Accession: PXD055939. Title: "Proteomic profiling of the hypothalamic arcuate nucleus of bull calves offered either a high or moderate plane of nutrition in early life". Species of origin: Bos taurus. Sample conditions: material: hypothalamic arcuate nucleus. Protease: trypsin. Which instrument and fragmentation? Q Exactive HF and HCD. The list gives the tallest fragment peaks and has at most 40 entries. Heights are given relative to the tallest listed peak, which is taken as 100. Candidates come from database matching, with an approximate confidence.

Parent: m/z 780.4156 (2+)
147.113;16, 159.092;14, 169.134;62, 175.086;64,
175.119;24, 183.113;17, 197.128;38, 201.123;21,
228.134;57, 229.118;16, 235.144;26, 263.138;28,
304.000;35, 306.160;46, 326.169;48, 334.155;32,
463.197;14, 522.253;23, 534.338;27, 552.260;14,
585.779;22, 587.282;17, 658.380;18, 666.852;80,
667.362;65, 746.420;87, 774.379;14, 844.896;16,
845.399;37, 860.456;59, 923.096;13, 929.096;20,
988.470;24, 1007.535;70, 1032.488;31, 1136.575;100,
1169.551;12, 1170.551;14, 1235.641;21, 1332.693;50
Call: INPVEFNPDFIVR
Probability: 0.99
Modified residues: none | Molecular formula: C73H110N18O20 | Calculated mass: 1558.8144 Da | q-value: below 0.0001
Ions assigned: y1 175.12, y4 534.34, y6 746.42, y7 860.46, y8 1007.54, y9 1136.58, y10 1235.64, y11 1332.69, y11^2 666.85, b2 228.13, int PV-CO 169.13, int PV 197.13, int VE-CO 201.12, int VE 229.12, int PVE 326.17, int PVEFN 587.28